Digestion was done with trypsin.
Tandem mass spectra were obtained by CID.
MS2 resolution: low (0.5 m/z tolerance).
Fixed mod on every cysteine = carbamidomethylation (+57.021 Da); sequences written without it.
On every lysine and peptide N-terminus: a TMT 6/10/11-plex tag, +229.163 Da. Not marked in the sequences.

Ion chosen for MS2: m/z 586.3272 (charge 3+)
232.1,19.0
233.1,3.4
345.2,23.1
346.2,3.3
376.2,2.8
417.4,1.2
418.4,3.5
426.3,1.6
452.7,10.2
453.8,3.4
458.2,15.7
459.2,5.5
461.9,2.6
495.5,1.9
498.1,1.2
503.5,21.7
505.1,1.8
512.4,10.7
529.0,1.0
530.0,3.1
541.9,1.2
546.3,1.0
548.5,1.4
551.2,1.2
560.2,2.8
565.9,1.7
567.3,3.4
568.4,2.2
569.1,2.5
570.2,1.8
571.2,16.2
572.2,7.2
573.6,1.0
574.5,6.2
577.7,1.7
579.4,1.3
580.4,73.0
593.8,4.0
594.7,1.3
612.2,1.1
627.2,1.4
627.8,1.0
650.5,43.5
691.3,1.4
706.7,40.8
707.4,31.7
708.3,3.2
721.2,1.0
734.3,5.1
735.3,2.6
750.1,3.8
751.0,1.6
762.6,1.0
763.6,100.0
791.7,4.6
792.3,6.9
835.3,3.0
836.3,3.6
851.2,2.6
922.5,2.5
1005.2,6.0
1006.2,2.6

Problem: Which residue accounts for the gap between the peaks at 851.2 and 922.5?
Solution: The gap comes to 71.3. The residue that fits is alanine (A), residue mass 71.0.

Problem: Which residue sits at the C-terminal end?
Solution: R (arginine).

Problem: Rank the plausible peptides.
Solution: YDEITATYLLLGR [secure, 99%]

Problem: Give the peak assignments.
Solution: {"b11²⁺": 763.6, "precursor-H2O³⁺": 580.4, "b9²⁺": 650.5, "b10²⁺": 706.7, "y3": 345.2, "y2": 232.1, "y5": 571.2, "y4": 458.2, "b7²⁺": 512.4, "b6-H2O²⁺": 452.7, "y5 13C": 572.2, "y4 13C": 459.2, "y6": 734.3, "b8²⁺": 593.8, "b4": 750.1, "y7²⁺": 418.4, "y7": 835.3, "b5": 851.2, "b6²⁺": 461.9, "y6 13C": 735.3, "b6": 922.5, "b4 13C": 751.0}

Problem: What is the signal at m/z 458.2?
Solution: The m/z 458.2 peak is y4, meaning the last 4 residues (LLGR), charge 1+.

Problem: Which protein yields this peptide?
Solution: MAP/microtubule affinity-regulating kinase 3 (Mark3, Q03141), residues 354 to 366.

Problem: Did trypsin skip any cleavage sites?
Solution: Zero.